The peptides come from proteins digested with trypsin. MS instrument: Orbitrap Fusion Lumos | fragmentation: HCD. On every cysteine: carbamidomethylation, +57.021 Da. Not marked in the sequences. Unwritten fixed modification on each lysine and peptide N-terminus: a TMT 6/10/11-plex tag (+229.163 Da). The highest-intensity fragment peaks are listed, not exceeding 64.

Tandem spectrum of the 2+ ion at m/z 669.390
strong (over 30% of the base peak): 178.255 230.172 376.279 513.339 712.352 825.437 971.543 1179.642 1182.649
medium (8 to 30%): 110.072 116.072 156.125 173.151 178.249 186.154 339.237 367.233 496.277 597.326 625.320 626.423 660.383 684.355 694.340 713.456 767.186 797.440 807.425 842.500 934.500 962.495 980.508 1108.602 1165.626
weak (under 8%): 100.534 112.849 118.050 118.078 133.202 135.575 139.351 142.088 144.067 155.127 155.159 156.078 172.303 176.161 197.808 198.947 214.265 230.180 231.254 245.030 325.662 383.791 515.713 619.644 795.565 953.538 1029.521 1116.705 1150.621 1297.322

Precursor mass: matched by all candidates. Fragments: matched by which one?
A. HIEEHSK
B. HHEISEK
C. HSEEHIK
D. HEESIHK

It's D: HEESIHK.

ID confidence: 99%
Peak identities: 110.072 = imm H, 230.172 = cleaved tag, 339.237 = a1, 367.233 = b1, 376.279 = y1, 496.277 = b2, 513.339 = y2, 597.326 = a3, 625.320 = b3, 626.423 = y3, 660.383 = precursor-H2O++, 684.355 = a4, 694.340 = b4-H2O, 712.352 = b4, 713.456 = y4, 797.440 = a5, 807.425 = b5-H2O, 825.437 = b5, 842.500 = y5, 934.500 = a6, 953.538 = y6-H2O, 962.495 = b6, 971.543 = y6